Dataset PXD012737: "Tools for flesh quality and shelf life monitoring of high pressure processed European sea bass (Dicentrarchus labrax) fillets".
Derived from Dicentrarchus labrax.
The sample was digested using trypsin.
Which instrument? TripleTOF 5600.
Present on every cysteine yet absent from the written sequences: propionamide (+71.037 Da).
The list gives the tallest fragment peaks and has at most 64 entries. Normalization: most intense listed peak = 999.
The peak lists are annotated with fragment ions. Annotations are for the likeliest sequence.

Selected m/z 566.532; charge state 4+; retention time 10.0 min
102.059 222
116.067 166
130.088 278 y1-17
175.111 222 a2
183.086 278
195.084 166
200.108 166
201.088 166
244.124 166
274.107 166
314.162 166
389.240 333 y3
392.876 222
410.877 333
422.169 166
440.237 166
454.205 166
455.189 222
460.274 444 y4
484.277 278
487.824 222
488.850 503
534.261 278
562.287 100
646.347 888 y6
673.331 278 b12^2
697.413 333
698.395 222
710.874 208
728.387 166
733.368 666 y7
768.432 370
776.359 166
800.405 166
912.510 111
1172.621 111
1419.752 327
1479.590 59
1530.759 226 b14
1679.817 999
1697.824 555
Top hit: TTEEARKELEASGQSGEALEK, 0.90
Modified residues: none
Formula: C92H155N27O39
Theoretical neutral mass: 2262.0975 Da
Bonds covered: 5 of 20